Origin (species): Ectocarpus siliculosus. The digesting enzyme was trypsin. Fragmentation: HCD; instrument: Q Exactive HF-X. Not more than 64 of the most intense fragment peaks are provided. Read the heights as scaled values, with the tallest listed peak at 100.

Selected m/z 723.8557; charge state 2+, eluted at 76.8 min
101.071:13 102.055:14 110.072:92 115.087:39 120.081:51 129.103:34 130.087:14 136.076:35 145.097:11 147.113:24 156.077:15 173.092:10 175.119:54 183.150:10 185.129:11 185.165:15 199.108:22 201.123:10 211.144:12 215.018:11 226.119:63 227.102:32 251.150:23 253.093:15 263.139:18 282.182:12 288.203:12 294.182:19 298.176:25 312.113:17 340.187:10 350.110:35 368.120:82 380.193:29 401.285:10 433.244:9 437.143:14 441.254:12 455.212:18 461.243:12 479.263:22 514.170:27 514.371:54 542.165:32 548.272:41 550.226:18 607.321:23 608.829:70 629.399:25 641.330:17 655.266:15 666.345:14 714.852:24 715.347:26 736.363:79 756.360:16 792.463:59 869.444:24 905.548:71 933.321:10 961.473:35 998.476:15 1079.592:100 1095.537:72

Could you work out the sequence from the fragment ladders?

Taking the precursor at m/z 723.8557 with its charge of 2+, we get a neutral mass of 1445.697 Da.

Starting from water plus a proton (19.018), the y series reads from the C-terminus:
y1 175.119: +156.101 = R
y2 288.203: +113.084 = L/I
y3 401.285: +113.082 = L/I
y4 514.371: +113.086 = L/I
y5 629.399: +115.028 = D
y6 792.463: +163.064 = Y
y7 905.548: +113.085 = L/I
y ion 1079.592: +174.044 = a gap of unknown composition
What remains between the final y ion and the whole peptide (MH+)? 367.11 = a gap of unknown composition

b ladder as read from the N-terminus, with a proton (1.007) as the base:
b ion 368.120: +367.113 = a gap of unknown composition
b ion 542.165: +174.045 = perhaps S + S

These singly charged ions give only part of the sequence: [367.113][174.045]LYDLLLR. L stands for leucine or isoleucine, which have the same mass.

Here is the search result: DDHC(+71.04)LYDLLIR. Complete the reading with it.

367.113: DDH, 367.113 by calculation
174.045: C(+71.04), 174.046 by calculation
Total: 1445.697 Da calculated, 1445.697 Da from the precursor.

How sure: probable
Ions assigned: {"y8": 1079.592, "Imm-H": 110.072, "b3": 368.120, "y7": 905.548, "y9 2+": 608.829, "y6": 792.463, "y1": 175.119, "y4": 514.371, "Imm-Y": 136.076, "b3-H2O": 350.110, "b4": 542.165, "a4": 514.170, "precursor-NH3 2+": 715.347, "y5": 629.399, "precursor-H2O 2+": 714.852, "int(HC(+71.04))": 312.113, "int(DH)": 253.093, "y10 2+": 666.345, "y2": 288.203, "y3": 401.285}